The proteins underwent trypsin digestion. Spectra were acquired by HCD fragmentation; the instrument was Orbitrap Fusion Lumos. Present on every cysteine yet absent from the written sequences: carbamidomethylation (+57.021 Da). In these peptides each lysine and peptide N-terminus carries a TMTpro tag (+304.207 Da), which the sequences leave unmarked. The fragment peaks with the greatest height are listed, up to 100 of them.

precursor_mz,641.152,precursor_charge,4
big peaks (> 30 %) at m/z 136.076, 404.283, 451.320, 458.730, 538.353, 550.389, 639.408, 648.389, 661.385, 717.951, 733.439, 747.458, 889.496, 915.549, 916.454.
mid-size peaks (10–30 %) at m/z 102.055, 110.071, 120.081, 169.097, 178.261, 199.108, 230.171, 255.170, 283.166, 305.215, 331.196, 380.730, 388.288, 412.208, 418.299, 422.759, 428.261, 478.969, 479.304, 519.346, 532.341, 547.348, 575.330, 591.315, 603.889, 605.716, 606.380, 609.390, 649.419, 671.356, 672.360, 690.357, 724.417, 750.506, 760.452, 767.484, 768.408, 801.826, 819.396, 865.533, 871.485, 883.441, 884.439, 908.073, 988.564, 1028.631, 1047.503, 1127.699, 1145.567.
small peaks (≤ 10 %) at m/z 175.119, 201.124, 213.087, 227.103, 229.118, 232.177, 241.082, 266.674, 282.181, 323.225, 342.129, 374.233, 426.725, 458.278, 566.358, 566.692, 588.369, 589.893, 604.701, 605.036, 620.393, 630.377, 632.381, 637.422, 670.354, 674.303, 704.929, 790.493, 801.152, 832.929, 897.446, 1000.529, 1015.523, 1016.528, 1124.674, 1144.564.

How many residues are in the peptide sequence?
15 residues.

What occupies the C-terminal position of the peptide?
K = lysine.

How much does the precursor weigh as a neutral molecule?
2560.579 Da, where the mass equals 4 times (m/z − 1.00728).

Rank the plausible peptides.
  LTEVPALVHKDTVVK [secure, 99%]

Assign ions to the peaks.
m/z 102.06: Imm-E
m/z 110.07: Imm-H
m/z 282.18: int PAL
m/z 305.22: cleaved tag
m/z 418.30: b1
m/z 451.32: y1
m/z 478.97: y7^3
m/z 479.30: y12^4
m/z 519.35: b2
m/z 550.39: y2
m/z 566.36: b10^3
m/z 566.69: b10^3+i
m/z 604.70: b11^3
m/z 605.04: b11^3+i
m/z 605.72: y11^3
m/z 620.39: a3
m/z 630.38: b3-H2O
m/z 648.39: b3
m/z 649.42: y6^2
m/z 717.95: y7^2
m/z 747.46: b4
m/z 750.51: y4
m/z 767.48: y8^2
m/z 865.53: y5
m/z 908.07: y11^2
m/z 915.55: b6
m/z 1028.63: b7
m/z 1127.70: b8